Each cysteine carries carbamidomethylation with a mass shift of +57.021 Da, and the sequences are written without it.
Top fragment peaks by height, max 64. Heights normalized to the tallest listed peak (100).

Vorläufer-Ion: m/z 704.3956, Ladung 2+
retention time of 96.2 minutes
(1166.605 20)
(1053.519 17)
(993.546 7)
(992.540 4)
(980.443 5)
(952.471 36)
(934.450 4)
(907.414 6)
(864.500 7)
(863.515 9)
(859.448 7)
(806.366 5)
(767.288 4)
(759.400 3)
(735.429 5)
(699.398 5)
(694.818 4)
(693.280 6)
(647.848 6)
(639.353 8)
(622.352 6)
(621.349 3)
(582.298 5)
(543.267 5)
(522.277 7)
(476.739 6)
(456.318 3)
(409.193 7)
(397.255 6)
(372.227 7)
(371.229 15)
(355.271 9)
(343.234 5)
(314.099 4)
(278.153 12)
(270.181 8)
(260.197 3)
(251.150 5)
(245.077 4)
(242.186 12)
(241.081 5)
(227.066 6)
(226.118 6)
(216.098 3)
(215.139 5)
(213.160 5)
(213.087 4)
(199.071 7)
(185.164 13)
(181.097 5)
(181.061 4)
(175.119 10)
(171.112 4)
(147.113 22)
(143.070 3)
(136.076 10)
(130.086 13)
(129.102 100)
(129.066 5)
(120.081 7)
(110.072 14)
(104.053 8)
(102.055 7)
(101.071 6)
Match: IKLTPEEEAHLK, probability 99%
Precursor mass error: -0.2 ppm
Cleavages seen: 7 of 11
Source protein: L-lactate dehydrogenase A-like 6B (LDHAL6B, Q9BYZ2)
Position in protein: 355-366
Taxon: Homo sapiens
Observed mass: 1406.777 Da
Peak assignments: 129.102 -> y1-H2O; 952.471 -> y8; 147.113 -> y1; 1166.605 -> y10; 1053.519 -> y9; 110.072 -> immonium H; 130.086 -> y1-NH3; 242.186 -> b2; 355.271 -> b3; 102.055 -> immonium E; 647.848 -> y11++; 397.255 -> y3; 693.280 -> int. PEEEAH; 476.739 -> y8++; 343.234 -> int. KLT; 456.318 -> b4; 260.197 -> y2

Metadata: The sample was prepared from Homo sapiens. Digested with trypsin. Fragmented by HCD.